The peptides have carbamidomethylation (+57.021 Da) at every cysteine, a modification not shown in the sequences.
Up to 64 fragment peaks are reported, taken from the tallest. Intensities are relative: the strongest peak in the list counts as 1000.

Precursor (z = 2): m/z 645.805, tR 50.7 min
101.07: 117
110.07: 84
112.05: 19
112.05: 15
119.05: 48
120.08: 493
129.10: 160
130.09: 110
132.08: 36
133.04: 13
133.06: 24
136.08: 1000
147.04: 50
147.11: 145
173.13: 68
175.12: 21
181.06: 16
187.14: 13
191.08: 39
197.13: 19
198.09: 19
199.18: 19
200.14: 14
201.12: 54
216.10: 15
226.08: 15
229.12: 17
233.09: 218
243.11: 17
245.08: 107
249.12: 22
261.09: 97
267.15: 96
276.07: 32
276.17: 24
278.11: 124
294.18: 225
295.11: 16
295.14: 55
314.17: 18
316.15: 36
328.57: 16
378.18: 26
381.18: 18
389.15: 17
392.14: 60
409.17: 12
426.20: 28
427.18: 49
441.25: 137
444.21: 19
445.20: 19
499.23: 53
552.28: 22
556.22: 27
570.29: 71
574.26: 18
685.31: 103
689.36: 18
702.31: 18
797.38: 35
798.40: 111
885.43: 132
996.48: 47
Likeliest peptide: YNQSLDEFFK, probability 99%
Intensity explained: 78%; Bond coverage: 8 of 9; Source protein: Basic membrane protein (TPE_2259, S6A1J5); Protein positions: 121-130; Stretches of unproven order: Y1-N2
Fragment matches:
y1	147.11
y2	294.18
y3	441.25
y4	570.29
y5	685.31
y6	798.40
y7	885.43
b2	278.11
y1-H2O	129.10
y1-NH3	130.09
y2-H2O	276.17
y4-H2O	552.28
y8-NH3	996.48
b2-NH3	261.09
b3-NH3	389.15
a3	378.18
int SL-CO	173.13
int QS-H2O	198.09
int SL	201.12
int QS	216.10
int LD	229.12
int NQ	243.11
int DE	245.08
int FF-CO	267.15
int FF	295.14
int SLD	316.15
int DEF	392.14
int QSLD	444.21
imm(Q)	101.07
imm(F)	120.08
imm(Y)	136.08

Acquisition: Conditions of this sample: organism: Treponema pedis; material: cell pellet. Proteins were subjected to digestion with trypsin. Instrument of acquisition: Q Exactive.